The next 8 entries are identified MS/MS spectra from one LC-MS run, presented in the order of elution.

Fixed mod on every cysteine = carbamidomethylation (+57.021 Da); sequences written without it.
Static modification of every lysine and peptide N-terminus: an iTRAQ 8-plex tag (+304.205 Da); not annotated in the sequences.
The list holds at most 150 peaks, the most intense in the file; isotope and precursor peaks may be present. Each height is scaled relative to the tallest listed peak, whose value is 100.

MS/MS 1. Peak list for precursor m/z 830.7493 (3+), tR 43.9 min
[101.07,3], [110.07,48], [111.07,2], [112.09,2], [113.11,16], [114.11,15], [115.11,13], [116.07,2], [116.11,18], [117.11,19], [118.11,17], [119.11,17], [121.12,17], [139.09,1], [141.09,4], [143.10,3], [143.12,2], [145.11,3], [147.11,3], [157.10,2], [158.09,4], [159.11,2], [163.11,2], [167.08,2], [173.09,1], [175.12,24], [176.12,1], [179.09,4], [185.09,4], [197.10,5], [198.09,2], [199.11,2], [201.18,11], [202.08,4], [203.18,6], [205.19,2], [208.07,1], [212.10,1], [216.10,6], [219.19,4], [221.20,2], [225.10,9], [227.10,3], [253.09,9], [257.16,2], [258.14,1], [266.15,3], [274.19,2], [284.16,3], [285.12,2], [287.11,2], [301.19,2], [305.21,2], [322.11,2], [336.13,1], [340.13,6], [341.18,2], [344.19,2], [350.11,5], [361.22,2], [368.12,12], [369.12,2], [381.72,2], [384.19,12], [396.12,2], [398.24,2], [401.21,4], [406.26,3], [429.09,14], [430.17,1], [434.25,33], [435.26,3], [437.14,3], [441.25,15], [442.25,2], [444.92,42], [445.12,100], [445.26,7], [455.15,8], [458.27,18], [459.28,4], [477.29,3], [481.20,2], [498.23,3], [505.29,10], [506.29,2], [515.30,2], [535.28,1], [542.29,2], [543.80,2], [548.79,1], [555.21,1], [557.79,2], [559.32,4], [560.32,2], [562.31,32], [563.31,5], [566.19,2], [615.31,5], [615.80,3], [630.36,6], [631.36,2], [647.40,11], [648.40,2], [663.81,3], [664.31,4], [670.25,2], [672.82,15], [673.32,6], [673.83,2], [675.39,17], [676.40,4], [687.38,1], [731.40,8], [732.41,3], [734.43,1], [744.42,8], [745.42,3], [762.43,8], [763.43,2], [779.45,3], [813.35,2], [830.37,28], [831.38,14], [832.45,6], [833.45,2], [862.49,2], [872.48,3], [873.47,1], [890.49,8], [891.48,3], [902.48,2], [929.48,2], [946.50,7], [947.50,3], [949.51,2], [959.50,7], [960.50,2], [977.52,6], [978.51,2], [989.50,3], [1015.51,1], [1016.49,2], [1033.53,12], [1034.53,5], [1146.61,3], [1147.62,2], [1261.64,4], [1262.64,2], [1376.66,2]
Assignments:
ion	m/z
y1 +R	175.12
y2 +V	274.19
y3 +S	361.22
y4 +P	458.27
y5 +T	559.32
y6 +A	630.36
y7 +T	731.40
y8 +T	832.45
y9 +N	946.50
y10 +S	1033.53
y11 +L	1146.61
y12 +D	1261.64
y13 +D	1376.66
b1 +E	434.25
b2 +A	505.29
b3 +G	562.31
b4 +L	675.39
b5 +S	762.43
b6 +Q	890.49
b7 +S	977.52
b8²⁺ +H	557.79
b9²⁺ +D	615.31
b10²⁺ +D	672.82
y1-NH3	158.09
y2-NH3	257.16
y3-NH3	344.19
y4-NH3	441.25
y5-NH3	542.29
y9-NH3	929.48
y10-H2O	1015.51
y10-NH3	1016.49
b5-H2O	744.42
b6-H2O	872.48
b7-H2O	959.50
b8-H2O²⁺	548.79
b10-H2O²⁺	663.81
b10-NH3²⁺	664.31
a1	406.26
a2	477.29
a4	647.40
a5	734.43
a6	862.49
a7	949.51
PS-CO internal	157.10
PS-H2O internal	167.08
TA internal	173.09
PS internal	185.09
SH-CO internal	197.10
SQ-H2O internal	198.09
TP internal	199.11
SN internal	202.08
SQ internal	216.10
SH internal	225.10
HD internal	253.09
GLS internal	258.14
PSV-H2O internal	266.15
PSV internal	284.16
SHD-H2O internal	322.11
SHD internal	340.13
HDD internal	368.12
SHDD internal	455.15
HDDL internal	481.20
immonium Q	101.07
immonium H	110.07
immonium R-NH3	112.09
tag ion	305.21
reporter	113.11
reporter	114.11
reporter	115.11
reporter	116.11
reporter	117.11
reporter	118.11
reporter	119.11
reporter	121.12
immonium H iso1	111.07
y1 iso1	176.12
HDD internal iso1	369.12
b1 iso1	435.26
y4-NH3 iso1	442.25
y4 iso1	459.28
b2 iso1	506.29
y5 iso1	560.32
b3 iso1	563.31
b9²⁺ iso1	615.80
y6 iso1	631.36
a4 iso1	648.40
b10²⁺ iso1	673.32
b10²⁺ iso2	673.83
b4 iso1	676.40
y7 iso1	732.41
b5-H2O iso1	745.42
b5 iso1	763.43
y8 iso1	833.45
b6-H2O iso1	873.47
b6 iso1	891.48
y9 iso1	947.50
b7-H2O iso1	960.50
b7 iso1	978.51
y10 iso1	1034.53
y11 iso1	1147.62
y12 iso1	1262.64
Candidate sequences:
  EAGLSQSHDDLSNTTATPSVR (0.99)
Calculated monoisotopic mass: 2489.2301 Da
Error: -1.6 ppm
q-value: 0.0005
Protein match: C2CD2-like (C2cd2l, F7EUW3)

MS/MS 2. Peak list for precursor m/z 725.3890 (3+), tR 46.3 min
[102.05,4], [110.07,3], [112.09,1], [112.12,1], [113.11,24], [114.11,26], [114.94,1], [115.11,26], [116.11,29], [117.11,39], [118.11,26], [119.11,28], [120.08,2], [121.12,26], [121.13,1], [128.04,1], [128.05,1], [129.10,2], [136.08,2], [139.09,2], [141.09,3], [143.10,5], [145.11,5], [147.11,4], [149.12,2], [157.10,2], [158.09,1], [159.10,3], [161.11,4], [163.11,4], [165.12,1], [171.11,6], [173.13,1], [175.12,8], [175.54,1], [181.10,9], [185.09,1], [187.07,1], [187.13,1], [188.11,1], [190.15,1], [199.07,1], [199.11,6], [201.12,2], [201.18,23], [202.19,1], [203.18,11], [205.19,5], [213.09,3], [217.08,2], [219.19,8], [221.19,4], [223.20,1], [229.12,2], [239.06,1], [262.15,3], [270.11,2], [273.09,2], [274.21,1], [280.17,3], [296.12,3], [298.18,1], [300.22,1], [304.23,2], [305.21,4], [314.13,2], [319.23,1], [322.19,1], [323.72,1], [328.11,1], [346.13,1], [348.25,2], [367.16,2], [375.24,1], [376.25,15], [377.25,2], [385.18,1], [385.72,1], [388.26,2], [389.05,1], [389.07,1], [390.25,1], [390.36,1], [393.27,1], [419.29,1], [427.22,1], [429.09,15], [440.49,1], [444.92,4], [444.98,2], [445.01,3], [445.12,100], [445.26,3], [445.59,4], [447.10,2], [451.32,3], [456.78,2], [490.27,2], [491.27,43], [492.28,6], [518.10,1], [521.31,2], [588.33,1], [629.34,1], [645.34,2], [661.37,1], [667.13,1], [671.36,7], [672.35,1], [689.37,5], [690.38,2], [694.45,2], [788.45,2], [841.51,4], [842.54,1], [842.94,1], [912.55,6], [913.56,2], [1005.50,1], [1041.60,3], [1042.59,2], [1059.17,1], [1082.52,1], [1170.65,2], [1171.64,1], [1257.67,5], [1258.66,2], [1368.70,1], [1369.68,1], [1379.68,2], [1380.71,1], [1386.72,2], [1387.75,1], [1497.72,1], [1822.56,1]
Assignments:
ion	m/z
y1 +R	175.12
y2 +S	262.15
y3 +K	694.45
y4 +F	841.51
y5 +A	912.55
y5²⁺	456.78
y6 +E	1041.60
y6²⁺	521.31
y7 +E	1170.65
y8 +S	1257.67
y8²⁺	629.34
y9 +E	1386.72
b1 +A	376.25
b2 +D	491.27
b3 +P	588.33
b4 +T	689.37
b5 +V	788.45
y1-NH3	158.09
y9-H2O	1368.70
y9-NH3	1369.68
b4-H2O	671.36
a1	348.25
a4	661.37
PTV-H2O internal	280.17
DPT-H2O internal	296.12
PTV internal	298.18
DPT internal	314.13
ESE-H2O internal	328.11
ESE internal	346.13
PTVE internal	427.22
immonium E	102.05
immonium R-NH3	112.09
tag ion	305.21
reporter	113.11
reporter	114.11
reporter	115.11
reporter	116.11
reporter	117.11
reporter	118.11
reporter	119.11
reporter	121.12
b1 iso1	377.25
b2 iso1	492.28
b4 iso1	690.38
y5 iso1	913.56
y6 iso1	1042.59
y7 iso1	1171.64
y8 iso1	1258.66
Candidate sequences:
  ADPTVESEEAFKSR (0.99)
Calculated monoisotopic mass: 2173.1476 Da
Error: -1.1 ppm
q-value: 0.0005
Protein match: Mortality factor 4-like protein 2 (Morf4l2, Q6QI89)

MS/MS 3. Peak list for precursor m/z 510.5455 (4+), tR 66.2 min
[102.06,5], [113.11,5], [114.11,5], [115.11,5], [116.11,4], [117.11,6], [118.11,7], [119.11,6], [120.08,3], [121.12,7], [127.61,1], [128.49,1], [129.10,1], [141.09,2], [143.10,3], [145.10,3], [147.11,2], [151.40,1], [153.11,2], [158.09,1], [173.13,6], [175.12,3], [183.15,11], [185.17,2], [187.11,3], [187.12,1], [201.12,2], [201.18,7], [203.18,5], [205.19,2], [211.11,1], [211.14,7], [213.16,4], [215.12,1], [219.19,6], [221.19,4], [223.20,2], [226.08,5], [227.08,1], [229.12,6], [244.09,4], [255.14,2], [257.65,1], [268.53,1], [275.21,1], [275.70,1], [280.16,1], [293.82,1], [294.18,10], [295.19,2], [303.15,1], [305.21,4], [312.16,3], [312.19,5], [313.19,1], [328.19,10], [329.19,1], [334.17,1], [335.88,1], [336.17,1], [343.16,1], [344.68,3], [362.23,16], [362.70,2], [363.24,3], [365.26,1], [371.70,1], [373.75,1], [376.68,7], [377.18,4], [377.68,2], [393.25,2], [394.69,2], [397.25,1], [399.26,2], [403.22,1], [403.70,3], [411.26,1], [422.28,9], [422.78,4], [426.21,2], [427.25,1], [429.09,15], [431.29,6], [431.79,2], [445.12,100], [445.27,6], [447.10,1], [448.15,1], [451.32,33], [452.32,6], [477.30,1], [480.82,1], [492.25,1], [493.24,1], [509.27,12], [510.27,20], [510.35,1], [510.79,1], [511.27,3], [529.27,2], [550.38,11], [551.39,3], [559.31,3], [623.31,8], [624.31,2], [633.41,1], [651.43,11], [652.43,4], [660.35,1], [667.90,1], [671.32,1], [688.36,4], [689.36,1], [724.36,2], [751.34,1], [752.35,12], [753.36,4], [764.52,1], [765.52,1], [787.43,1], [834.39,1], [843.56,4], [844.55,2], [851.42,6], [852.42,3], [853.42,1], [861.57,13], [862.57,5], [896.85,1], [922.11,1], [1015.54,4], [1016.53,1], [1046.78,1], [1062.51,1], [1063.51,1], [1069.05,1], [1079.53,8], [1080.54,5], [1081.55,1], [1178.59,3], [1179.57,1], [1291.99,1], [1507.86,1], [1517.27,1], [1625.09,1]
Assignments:
ion	m/z
y1 +K	451.32
y2 +V	550.38
y2²⁺	275.70
y3 +T	651.43
y4 +L	764.52
y5 +P	861.57
y5²⁺	431.29
y6²⁺ +V	480.82
b1 +G	362.23
b3 +M(ox)N	623.31
b4 +E	752.35
b5 +V	851.42
b7 +LD	1079.53
b8 +V	1178.59
y4-H2O²⁺	373.75
y5-H2O	843.56
y5-H2O²⁺	422.28
b2-CH4SO	445.27
b3-CH4SO	559.31
b4-CH4SO	688.36
b5-CH4SO	787.43
b5-NH3	834.39
b7-CH4SO	1015.54
b7-NH3	1062.51
a4	724.36
PLT-H2O internal	294.18
PLT internal	312.19
VLD internal	328.19
NEV internal	343.16
VPLT internal	411.26
VLDV internal	427.25
immonium E	102.06
tag ion	305.21
reporter	113.11
reporter	114.11
reporter	115.11
reporter	116.11
reporter	117.11
reporter	118.11
reporter	119.11
reporter	121.12
PLT-H2O internal iso1	295.19
PLT internal iso1	313.19
VLD internal iso1	329.19
b1 iso1	363.24
y5-H2O²⁺ iso1	422.78
y5²⁺ iso1	431.79
y1 iso1	452.32
y2 iso1	551.39
b3 iso1	624.31
y3 iso1	652.43
b4-CH4SO iso1	689.36
b4 iso1	753.36
y4 iso1	765.52
y5-H2O iso1	844.55
b5 iso1	852.42
b5 iso2	853.42
y5 iso1	862.57
b7-CH4SO iso1	1016.53
b7-NH3 iso1	1063.51
b7 iso1	1080.54
b7 iso2	1081.55
Candidate sequences:
  GM(ox)NEVLDVPLTVK (0.99)
Calculated monoisotopic mass: 2038.1594 Da
Error: -3.2 ppm
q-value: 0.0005
Protein match: tRNA-dihydrouridine(47) synthase [NAD(P)(+)]-like (Dus3l, Q3KRC5)

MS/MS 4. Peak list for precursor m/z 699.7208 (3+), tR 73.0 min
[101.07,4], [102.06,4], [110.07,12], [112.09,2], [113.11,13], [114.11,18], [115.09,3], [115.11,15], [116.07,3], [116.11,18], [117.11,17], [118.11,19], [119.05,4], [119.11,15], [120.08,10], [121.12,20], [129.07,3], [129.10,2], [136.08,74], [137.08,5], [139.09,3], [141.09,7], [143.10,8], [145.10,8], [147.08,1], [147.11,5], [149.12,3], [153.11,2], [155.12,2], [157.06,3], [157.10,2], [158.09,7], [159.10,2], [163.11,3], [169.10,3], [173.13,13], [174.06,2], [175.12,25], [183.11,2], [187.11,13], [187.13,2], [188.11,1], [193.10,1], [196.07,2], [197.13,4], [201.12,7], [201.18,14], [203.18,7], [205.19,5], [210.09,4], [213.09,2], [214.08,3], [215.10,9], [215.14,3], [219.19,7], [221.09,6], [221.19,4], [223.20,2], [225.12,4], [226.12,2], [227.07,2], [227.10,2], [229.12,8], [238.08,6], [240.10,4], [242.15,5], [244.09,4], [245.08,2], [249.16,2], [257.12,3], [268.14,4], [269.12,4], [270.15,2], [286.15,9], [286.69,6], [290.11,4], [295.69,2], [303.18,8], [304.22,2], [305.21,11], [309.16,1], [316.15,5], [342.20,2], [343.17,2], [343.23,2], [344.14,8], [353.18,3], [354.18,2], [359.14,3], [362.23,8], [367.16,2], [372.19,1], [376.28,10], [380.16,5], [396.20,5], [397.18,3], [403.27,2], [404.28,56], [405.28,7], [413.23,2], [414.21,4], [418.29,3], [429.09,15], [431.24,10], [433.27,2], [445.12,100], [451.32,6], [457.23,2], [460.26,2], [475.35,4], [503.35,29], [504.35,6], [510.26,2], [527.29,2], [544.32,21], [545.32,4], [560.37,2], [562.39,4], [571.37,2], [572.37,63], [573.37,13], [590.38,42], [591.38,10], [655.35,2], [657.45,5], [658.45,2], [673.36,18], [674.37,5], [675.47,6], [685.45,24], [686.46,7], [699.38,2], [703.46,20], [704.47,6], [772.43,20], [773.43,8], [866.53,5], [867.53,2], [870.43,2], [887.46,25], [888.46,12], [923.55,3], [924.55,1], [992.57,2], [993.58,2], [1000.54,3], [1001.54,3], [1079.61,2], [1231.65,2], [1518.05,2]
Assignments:
ion	m/z
y1 +R	175.12
y2 +Q	303.18
y3 +Q	431.24
y4 +L	544.32
y5 +E	673.36
y6 +V	772.43
y7 +D	887.46
y8 +I	1000.54
b1 +V	404.28
b2 +V	503.35
b3 +S	590.38
b4 +I	703.46
b5 +Y	866.53
b6 +G	923.55
y1-NH3	158.09
y2-NH3	286.15
y3-H2O	413.23
y3-NH3	414.21
y4-NH3	527.29
y5-H2O	655.35
y7-NH3	870.43
b3-H2O	572.37
b4-H2O	685.45
b7-H2O	992.57
b8-H2O	1079.61
a1	376.28
a2	475.35
a3	562.39
a4	675.47
VS-H2O internal	169.10
SI-CO internal	173.13
SI-H2O internal	183.11
VS internal	187.11
YG-CO internal	193.10
SI internal	201.12
DV internal	215.10
YG internal	221.09
ID internal	229.12
LQ internal	242.15
QQ internal	257.12
SID internal	316.15
VEL internal	342.20
DVE internal	344.14
IDVE internal	457.23
immonium Q	101.07
immonium E	102.06
immonium R-NH3	112.09
immonium Y	136.08
tag ion	305.21
reporter	113.11
reporter	114.11
reporter	115.11
reporter	116.11
reporter	117.11
reporter	118.11
reporter	119.11
reporter	121.12
immonium Y iso1	137.08
VS internal iso1	188.11
b1 iso1	405.28
b2 iso1	504.35
y4 iso1	545.32
b3-H2O iso1	573.37
b3 iso1	591.38
y5 iso1	674.37
b4-H2O iso1	686.46
b4 iso1	704.47
y6 iso1	773.43
b5 iso1	867.53
y7 iso1	888.46
b6 iso1	924.55
b7-H2O iso1	993.58
y8 iso1	1001.54
Candidate sequences:
  VVSIYGSSIDVELQQR (0.99)
Calculated monoisotopic mass: 2096.1420 Da
Error: -0.7 ppm
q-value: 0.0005

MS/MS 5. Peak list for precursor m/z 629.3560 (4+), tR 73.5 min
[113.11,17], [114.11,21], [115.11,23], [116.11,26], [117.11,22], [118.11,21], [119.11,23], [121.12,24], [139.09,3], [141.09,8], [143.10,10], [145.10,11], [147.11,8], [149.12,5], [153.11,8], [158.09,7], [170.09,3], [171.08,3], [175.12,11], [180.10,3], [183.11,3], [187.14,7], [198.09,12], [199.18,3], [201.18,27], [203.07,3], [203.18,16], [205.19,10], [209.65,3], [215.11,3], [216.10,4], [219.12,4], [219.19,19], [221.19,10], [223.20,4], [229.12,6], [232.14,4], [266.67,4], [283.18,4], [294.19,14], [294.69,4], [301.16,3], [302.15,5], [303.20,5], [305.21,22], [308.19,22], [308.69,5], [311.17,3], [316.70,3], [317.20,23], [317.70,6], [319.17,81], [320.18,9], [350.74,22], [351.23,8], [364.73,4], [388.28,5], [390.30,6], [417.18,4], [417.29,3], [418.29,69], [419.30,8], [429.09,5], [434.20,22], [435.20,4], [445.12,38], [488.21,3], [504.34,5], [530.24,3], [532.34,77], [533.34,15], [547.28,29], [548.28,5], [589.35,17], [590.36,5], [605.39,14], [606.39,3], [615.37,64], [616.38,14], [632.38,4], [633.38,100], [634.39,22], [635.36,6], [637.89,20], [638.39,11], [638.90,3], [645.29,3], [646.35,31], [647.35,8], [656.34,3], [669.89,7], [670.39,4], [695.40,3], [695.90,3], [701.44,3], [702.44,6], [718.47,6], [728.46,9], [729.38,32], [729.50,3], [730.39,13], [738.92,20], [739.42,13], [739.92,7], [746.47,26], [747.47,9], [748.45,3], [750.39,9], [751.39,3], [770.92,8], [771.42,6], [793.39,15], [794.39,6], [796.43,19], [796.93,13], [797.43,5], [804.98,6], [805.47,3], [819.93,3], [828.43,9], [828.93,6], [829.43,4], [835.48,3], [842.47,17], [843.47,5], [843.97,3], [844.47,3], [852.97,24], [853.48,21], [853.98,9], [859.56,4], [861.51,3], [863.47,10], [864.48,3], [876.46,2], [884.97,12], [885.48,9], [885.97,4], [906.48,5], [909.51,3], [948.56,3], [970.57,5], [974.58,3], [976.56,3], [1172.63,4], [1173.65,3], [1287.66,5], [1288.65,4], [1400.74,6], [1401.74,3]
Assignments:
ion	m/z
y1 +R	175.12
y2 +G	232.14
y3 +S	319.17
y4 +D	434.20
y5 +L	547.28
y6 +V	646.35
y7 +M(ox)	793.39
y8 +I	906.48
y9²⁺ +K	669.89
y11²⁺ +SD	770.92
y12²⁺ +D	828.43
y13²⁺ +I	884.97
b1 +L	418.29
b2 +N	532.34
b3 +T	633.38
b4 +I	746.47
b5 +I	859.56
b6 +D	974.58
b9²⁺ +SDK	804.98
b10²⁺ +I	861.51
y1-NH3	158.09
y2-NH3	215.11
y3-H2O	301.16
y3-NH3	302.15
y4-NH3	417.18
y7-CH4SO	729.38
y8-CH4SO	842.47
y9-CH4SO²⁺	637.89
y11-CH4SO²⁺	738.92
y12-CH4SO²⁺	796.43
y13-CH4SO²⁺	852.97
y13-NH3²⁺	876.46
b3-H2O	615.37
b4-H2O	728.46
a1	390.30
a2	504.34
a3	605.39
a4	718.47
NT-H2O internal	198.09
DS internal	203.07
NT internal	216.10
ID internal	229.12
SDK internal	635.36
SDKI internal	748.45
DSDK internal	750.39
tag ion	305.21
reporter	113.11
reporter	114.11
reporter	115.11
reporter	116.11
reporter	117.11
reporter	118.11
reporter	119.11
reporter	121.12
y3 iso1	320.18
b1 iso1	419.30
y4 iso1	435.20
b2 iso1	533.34
y5 iso1	548.28
a3 iso1	606.39
b3-H2O iso1	616.38
b3 iso1	634.39
y9-CH4SO²⁺ iso1	638.39
y9-CH4SO²⁺ iso2	638.90
y6 iso1	647.35
y9²⁺ iso1	670.39
y7-CH4SO iso1	730.39
y11-CH4SO²⁺ iso1	739.42
y11-CH4SO²⁺ iso2	739.92
b4 iso1	747.47
DSDK internal iso1	751.39
y11²⁺ iso1	771.42
y7 iso1	794.39
y12-CH4SO²⁺ iso1	796.93
y12-CH4SO²⁺ iso2	797.43
b9²⁺ iso1	805.47
y12²⁺ iso1	828.93
y12²⁺ iso2	829.43
y8-CH4SO iso1	843.47
y8-CH4SO iso2	844.47
y13-CH4SO²⁺ iso1	853.48
y13-CH4SO²⁺ iso2	853.98
y13²⁺ iso1	885.48
y13²⁺ iso2	885.97
Candidate sequences:
  LNTIIDSDKIM(ox)VLDSGR (0.99)
Calculated monoisotopic mass: 2513.3984 Da
Error: -1.4 ppm
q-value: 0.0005
Protein match: ATP-binding cassette subfamily C member 4 (Abcc4, F1M3J4)

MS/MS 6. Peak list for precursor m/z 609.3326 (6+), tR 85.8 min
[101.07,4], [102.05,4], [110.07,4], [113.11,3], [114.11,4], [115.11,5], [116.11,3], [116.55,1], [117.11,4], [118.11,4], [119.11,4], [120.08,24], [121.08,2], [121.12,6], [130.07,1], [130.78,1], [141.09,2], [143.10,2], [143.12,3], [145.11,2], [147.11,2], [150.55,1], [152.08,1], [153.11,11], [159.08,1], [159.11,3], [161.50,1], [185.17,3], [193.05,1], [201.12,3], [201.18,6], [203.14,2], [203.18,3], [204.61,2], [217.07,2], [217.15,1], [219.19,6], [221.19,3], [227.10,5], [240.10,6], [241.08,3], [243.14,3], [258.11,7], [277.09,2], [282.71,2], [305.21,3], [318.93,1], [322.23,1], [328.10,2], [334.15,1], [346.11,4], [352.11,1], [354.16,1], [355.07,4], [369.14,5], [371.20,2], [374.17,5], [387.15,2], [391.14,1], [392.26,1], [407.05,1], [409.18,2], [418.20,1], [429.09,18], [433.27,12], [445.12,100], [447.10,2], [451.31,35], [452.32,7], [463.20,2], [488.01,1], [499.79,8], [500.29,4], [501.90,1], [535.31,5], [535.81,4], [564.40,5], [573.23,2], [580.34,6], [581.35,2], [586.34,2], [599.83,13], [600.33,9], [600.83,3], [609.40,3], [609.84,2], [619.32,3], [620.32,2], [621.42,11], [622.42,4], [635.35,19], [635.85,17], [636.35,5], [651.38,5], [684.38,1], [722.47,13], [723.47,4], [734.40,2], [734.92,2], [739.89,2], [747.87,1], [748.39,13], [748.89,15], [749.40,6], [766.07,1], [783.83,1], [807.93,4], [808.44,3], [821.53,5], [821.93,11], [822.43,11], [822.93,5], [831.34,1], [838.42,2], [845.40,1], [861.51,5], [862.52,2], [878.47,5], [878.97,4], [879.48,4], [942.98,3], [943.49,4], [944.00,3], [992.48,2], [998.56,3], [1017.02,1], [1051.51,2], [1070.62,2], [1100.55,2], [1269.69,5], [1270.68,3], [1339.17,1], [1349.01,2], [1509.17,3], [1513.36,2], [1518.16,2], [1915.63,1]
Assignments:
ion	m/z
y1 +K	451.31
y2 +I	564.40
y2²⁺	282.71
y3 +G	621.42
y4 +T	722.47
y5 +V	821.53
b1 +Q	433.27
b2 +F	580.34
b3 +A	651.38
b5 +PI	861.51
b6 +H	998.56
b6²⁺	499.79
b7²⁺ +A	535.31
b8²⁺ +E	599.83
b9 +A	1269.69
b9²⁺	635.35
b11²⁺ +PE	748.39
b12²⁺ +F	821.93
b13²⁺ +I	878.47
b14²⁺ +E	942.98
b11-NH3²⁺	739.89
b16-NH3²⁺	1051.51
b17-H2O²⁺	1100.55
EQE-H2O internal	369.14
QEI internal	371.20
PEF internal	374.17
EQE internal	387.15
HAEA internal	409.18
PIHAEA internal	619.32
immonium Q	101.07
immonium E	102.05
immonium H	110.07
tag ion	305.21
reporter	113.11
reporter	114.11
reporter	115.11
reporter	116.11
reporter	117.11
reporter	118.11
reporter	119.11
reporter	121.12
y1 iso1	452.32
b6²⁺ iso1	500.29
b7²⁺ iso1	535.81
b2 iso1	581.35
b8²⁺ iso1	600.33
b8²⁺ iso2	600.83
PIHAEA internal iso1	620.32
y3 iso1	622.42
b9²⁺ iso1	635.85
b9²⁺ iso2	636.35
y4 iso1	723.47
b11²⁺ iso1	748.89
b11²⁺ iso2	749.40
b12²⁺ iso1	822.43
b12²⁺ iso2	822.93
b5 iso1	862.52
b13²⁺ iso1	878.97
b13²⁺ iso2	879.48
b14²⁺ iso1	943.49
b14²⁺ iso2	944.00
b9 iso1	1270.68
Candidate sequences:
  QFAPIHAEAPEFIEM(ox)SVEQEILVTGIK (0.99)
Calculated monoisotopic mass: 3649.9527 Da
Error: -0.2 ppm
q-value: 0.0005

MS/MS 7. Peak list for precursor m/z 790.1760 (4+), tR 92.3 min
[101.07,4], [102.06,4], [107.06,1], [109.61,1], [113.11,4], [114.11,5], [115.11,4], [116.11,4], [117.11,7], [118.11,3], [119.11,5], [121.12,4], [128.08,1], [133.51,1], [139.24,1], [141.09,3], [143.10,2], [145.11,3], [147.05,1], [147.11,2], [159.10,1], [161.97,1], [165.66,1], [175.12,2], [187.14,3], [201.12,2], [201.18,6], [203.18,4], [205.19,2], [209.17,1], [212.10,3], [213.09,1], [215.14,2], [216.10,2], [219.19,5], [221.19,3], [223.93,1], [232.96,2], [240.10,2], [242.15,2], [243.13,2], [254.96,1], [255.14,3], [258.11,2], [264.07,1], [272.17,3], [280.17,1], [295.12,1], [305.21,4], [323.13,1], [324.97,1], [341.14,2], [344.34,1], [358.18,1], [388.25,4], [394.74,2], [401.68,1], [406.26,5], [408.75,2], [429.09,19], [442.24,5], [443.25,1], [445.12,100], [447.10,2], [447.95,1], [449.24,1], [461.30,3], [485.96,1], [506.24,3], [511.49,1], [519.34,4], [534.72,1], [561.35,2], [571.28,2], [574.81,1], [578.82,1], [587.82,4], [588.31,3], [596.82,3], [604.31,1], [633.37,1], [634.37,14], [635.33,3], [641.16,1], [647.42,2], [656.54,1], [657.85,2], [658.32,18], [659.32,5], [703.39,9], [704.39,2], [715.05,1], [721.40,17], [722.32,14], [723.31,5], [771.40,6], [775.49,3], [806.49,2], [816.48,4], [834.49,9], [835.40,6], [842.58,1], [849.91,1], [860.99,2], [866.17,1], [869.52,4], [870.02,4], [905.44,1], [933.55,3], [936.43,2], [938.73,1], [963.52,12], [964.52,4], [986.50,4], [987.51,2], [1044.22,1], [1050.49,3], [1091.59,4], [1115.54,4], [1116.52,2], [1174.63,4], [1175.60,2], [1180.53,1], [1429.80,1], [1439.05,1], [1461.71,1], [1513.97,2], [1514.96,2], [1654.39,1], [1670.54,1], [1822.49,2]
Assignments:
ion	m/z
y1 +R	175.12
y2 +P	272.17
y4 +M(ox)S	506.24
y6 +SE	722.32
y7 +I	835.40
y8 +T	936.43
y9 +N	1050.49
b1 +T	406.26
b2 +L	519.34
b3 +D	634.37
b4 +S	721.40
b5 +L	834.49
b6 +E	963.52
b7 +Q	1091.59
b10²⁺ +TIK	869.52
b11²⁺ +Q	933.55
y2-NH3	255.14
y4-CH4SO	442.24
y5-CH4SO	571.28
y6-CH4SO	658.32
y7-CH4SO	771.40
y9-CH4SO	986.50
y10-CH4SO	1115.54
b4-H2O	703.39
b5-H2O	816.48
b8-H2O	1174.63
b8-NH3	1175.60
b10-NH3²⁺	860.99
a5	806.49
QTIK internal	775.49
immonium Q	101.07
immonium E	102.06
tag ion	305.21
reporter	113.11
reporter	114.11
reporter	115.11
reporter	116.11
reporter	117.11
reporter	118.11
reporter	119.11
reporter	121.12
y4-CH4SO iso1	443.25
y6-CH4SO iso1	659.32
b4-H2O iso1	704.39
y6 iso1	723.31
b10²⁺ iso1	870.02
b6 iso1	964.52
y9-CH4SO iso1	987.51
y10-CH4SO iso1	1116.52
Candidate sequences:
  TLDSLEQTIKQLENTISEM(ox)SPR (0.99)
Calculated monoisotopic mass: 3156.6798 Da
Error: -1.5 ppm
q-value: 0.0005
Protein match: Enhancer trap locus 4 (Etl4, A0A8I6GEH8)

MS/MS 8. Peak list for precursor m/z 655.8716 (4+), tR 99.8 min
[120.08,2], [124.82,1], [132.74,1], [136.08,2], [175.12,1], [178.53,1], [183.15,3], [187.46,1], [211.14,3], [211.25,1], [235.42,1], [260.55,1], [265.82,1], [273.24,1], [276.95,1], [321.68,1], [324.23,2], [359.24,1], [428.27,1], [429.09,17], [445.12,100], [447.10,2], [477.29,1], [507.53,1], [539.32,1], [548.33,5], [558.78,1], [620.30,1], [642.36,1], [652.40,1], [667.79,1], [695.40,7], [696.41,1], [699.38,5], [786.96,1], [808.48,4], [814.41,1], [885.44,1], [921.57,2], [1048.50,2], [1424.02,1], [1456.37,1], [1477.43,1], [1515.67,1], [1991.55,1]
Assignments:
ion	m/z
y1 +R	175.12
y3 +AL	359.24
y6 +PGE	642.36
y6²⁺	321.68
y7 +G	699.38
y8 +D	814.41
y9 +A	885.44
y10 +Y	1048.50
b2 +TA	477.29
b3 +A	548.33
b4 +F	695.40
b5 +L	808.48
b6 +L	921.57
immonium Y	136.08
b4 iso1	696.41
Candidate sequences:
  TAAFLLPILSQIYADGPGEALR (0.90)
Calculated monoisotopic mass: 2619.4579 Da
Error: -0.2 ppm
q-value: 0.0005

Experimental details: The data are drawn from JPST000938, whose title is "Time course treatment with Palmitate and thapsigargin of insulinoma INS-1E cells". The sample comes from Rattus rattus. Cleavage enzyme: trypsin. Instrument: LTQ Orbitrap Velos (fragmentation by HCD).